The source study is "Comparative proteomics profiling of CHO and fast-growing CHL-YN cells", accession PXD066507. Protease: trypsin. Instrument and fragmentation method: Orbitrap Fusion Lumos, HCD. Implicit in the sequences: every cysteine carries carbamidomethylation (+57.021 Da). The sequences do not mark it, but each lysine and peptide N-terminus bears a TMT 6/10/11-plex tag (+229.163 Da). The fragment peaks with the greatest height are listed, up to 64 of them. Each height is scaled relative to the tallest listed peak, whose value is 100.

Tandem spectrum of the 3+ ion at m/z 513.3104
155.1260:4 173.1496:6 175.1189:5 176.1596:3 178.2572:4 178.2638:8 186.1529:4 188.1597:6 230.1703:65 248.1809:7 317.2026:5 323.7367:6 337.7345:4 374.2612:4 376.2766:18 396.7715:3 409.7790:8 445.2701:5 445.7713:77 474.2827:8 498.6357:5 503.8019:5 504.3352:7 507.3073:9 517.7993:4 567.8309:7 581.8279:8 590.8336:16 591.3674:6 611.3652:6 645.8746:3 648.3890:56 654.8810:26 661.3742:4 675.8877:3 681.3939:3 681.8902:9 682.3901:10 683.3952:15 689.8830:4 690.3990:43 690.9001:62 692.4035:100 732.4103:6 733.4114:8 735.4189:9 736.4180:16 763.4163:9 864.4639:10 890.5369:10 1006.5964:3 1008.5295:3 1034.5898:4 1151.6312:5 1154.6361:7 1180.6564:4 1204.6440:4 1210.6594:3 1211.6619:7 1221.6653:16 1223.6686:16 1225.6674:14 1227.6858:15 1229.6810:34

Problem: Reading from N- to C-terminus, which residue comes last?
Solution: Lysine, written K.

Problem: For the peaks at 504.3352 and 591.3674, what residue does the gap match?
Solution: Observed 87.0322, residue mass 87.0320, matched to serine (S).

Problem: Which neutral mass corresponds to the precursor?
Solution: Taking the proton mass 1.00728 off the m/z and then multiplying by 3 gives 1536.909 Da.

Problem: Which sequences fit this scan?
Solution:
* SKTDGSQK, confident

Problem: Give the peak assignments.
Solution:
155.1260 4 n/a
173.1496 6 n/a
175.1189 5 n/a
176.1596 3 n/a
178.2572 4 n/a
178.2638 8 n/a
186.1529 4 n/a
188.1597 6 n/a
230.1703 65 whole tag
248.1809 7 n/a
317.2026 5 b1
323.7367 6 n/a
337.7345 4 b2^2+
374.2612 4 n/a
376.2766 18 y1
396.7715 3 n/a
409.7790 8 n/a
445.2701 5 n/a
445.7713 77 b4^2+
474.2827 8 b5^2+
498.6357 5 n/a
503.8019 5 n/a
504.3352 7 y2
507.3073 9 precursor-18^3+
517.7993 4 b6^2+
567.8309 7 n/a
581.8279 8 b7^2+
590.8336 16 n/a
591.3674 6 y3
611.3652 6 y7^2+
645.8746 3 n/a
648.3890 56 y4
654.8810 26 n/a
661.3742 4 n/a
675.8877 3 n/a
681.3939 3 n/a
681.8902 9 n/a
682.3901 10 n/a
683.3952 15 n/a
689.8830 4 n/a
690.3990 43 n/a
690.9001 62 n/a
692.4035 100 n/a
732.4103 6 n/a
733.4114 8 n/a
735.4189 9 n/a
736.4180 16 n/a
763.4163 9 y5
864.4639 10 y6
890.5369 10 b4
1006.5964 3 a6
1008.5295 3 n/a
1034.5898 4 b6
1151.6312 5 n/a
1154.6361 7 n/a
1180.6564 4 n/a
1204.6440 4 n/a
1210.6594 3 n/a
1211.6619 7 n/a
1221.6653 16 n/a
1223.6686 16 n/a
1225.6674 14 n/a
1227.6858 15 n/a
1229.6810 34 n/a

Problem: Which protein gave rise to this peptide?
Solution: Matrin-3 (Matr3, A0A8C2MN99), residues 610 to 617 (other genes whose proteins hold it: 2).

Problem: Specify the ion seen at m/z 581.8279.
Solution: The signal at m/z 581.8279 corresponds to b7^2+, namely the first 7 residues (SKTDGSQ), charge 2+.

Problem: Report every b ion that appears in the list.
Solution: b1, b2, b4, b5, b6 and b7.